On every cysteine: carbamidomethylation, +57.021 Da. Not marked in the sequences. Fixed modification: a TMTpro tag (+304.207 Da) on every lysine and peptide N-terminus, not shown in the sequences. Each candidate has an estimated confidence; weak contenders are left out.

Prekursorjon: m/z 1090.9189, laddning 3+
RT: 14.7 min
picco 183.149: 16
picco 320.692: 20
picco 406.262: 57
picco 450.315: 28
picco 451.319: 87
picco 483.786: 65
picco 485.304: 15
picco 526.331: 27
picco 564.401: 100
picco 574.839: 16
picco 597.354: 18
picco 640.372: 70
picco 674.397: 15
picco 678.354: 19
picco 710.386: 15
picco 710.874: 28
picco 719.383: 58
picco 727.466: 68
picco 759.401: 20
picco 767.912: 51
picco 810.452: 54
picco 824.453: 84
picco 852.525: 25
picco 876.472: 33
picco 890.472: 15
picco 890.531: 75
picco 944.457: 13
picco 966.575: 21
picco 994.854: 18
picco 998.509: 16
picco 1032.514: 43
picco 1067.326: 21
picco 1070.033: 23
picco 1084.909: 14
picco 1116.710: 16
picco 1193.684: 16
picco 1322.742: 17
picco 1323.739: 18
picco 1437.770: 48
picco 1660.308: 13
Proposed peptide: TPHLVNLNEDPLMSECLLYYIK 0.99
Calculated mass: 3269.7325 Da
Precursor error: +0.7 ppm
Backbone bonds with an ion: 14 of 21
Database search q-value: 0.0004
Neutral mass: 3269.735 Da
Matched peaks: 564.401 y2, 451.319 y1, 824.453 b12++, 890.531 y4, 640.372 b3, 727.466 y3, 483.786 b6++, 719.383 b10++, 406.262 b1, 767.912 b11++, 1437.770 b10, 710.874 b10-NH3++, 852.525 b5, 966.575 b6, 759.401 b11-NH3++, 320.692 b3++, 597.354 b8++, 1323.739 b9 isotope, 1322.742 b9, 1193.684 b8, 1116.710 y6, 710.386 b10-H2O++, 674.397 internal-PHLVNL, 485.304 b2-H2O, 1084.909 precursor-H2O+++

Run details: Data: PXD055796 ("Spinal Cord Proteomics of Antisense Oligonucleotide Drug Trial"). Taxon: Homo sapiens. The sample: run type: fraction series; material: spinal cord tissue; extract: high-pH reversed-phase peptide fraction; fraction: 05. Digestion of the proteins employed trypsin. Instrument used: Orbitrap Astral. Fragmentation used: HCD.